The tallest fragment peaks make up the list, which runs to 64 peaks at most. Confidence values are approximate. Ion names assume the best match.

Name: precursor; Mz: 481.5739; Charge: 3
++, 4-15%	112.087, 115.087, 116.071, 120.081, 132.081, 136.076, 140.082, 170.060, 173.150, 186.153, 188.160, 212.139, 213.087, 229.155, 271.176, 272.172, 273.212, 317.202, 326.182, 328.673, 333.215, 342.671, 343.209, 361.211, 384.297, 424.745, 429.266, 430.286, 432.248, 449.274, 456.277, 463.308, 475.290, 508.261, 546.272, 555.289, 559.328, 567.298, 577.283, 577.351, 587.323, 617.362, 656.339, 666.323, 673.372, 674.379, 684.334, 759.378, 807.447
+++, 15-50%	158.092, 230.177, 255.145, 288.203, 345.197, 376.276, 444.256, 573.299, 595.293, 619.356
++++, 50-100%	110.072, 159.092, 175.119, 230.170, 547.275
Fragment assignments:
- y1 +R, 175.119
- y2 +P, 272.172
- y3 +A, 343.209
- y4 +T, 444.256
- y5 +E, 573.299
- y6 +W, 759.378
- b1 +[TMT6plex]-M, 361.211
- b2 +A, 432.248
- b3 +D, 547.275
- b4 +H, 684.334
- b4^2, 342.671
- y1-17, 158.092
- y2-17, 255.145
- y3-17, 326.182
- y5-18, 555.289
- b4-18, 666.323
- a1, 333.215
- a4, 656.339
- imm H, 110.072
- imm R-17, 112.087
- imm W, 159.092
- tag ion, 230.170
Suggested sequence: [TMT6plex]-MADHWETAPR (99%)
Modified residues: a TMT 6/10/11-plex tag on the N-terminus | Formula: C60[13C]4H96N17[15N]O18S | Calculated mass: 1441.6975 Da | Cleavages seen: 9 of 9 | Protein: YLP motif-containing protein 1 (YLPM1, P49750) | Residues: 1983-1992 | Taxon: Homo sapiens | Residues whose order the peaks leave open: none

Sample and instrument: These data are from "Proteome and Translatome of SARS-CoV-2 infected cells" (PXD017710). Taxonomy: Homo sapiens. Sample conditions: run type: fraction series; material: cells; fraction: 3. Cleavage enzyme: trypsin. Mass spectrometer: Q Exactive HF. Fragmentation method: HCD.